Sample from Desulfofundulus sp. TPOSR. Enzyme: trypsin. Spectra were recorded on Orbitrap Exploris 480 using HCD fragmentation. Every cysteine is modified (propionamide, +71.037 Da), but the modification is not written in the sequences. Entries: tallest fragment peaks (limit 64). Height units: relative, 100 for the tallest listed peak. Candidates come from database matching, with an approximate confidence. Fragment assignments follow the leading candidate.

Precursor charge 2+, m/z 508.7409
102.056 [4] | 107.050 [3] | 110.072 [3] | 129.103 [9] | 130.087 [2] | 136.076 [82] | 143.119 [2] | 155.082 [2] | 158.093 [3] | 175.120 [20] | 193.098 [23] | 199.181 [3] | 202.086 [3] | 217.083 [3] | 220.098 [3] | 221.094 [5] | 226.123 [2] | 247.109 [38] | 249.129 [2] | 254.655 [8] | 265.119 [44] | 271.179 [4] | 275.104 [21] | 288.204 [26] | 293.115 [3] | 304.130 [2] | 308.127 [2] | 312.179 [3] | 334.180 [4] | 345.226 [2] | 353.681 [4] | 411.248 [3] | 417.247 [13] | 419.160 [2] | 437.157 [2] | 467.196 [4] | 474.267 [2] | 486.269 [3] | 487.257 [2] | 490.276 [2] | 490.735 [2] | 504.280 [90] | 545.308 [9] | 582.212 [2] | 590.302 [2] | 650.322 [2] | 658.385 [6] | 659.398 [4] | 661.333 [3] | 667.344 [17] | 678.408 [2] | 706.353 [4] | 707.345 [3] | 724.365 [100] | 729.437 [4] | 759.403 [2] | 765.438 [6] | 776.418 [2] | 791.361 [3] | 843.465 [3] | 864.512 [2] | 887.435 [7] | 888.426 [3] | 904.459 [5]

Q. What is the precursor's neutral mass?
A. That works out to 1015.467 Da: (m/z − 1.00728) × 2.

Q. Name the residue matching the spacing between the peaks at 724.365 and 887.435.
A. The gap amounts to 163.070; the matching residue is tyrosine (Y) at residue mass 163.063.

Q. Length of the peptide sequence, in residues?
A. 8 residues in total.

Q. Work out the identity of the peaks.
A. 175.120 y1 +R, 288.204 y2 +I, 417.247 y3 +E, 504.280 y4 +S, 667.344 y5 +Y, 724.365 y6 +G, 887.435 y7 +Y, 293.115 b2 +EY, 158.093 y1-NH3, 271.179 y2-NH3, 486.269 y4-H2O, 487.257 y4-NH3, 650.322 y5-NH3, 706.353 y6-H2O, 707.345 y6-NH3, 353.681 y6-H2O^2+, 275.104 b2-H2O, 102.056 a1, 265.119 a2, 193.098 internal YG-CO, 217.083 internal SE, 221.094 internal YG, 308.127 internal GYS, 136.076 immonium Y

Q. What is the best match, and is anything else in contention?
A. EYGYSEIR
ID confidence: near certain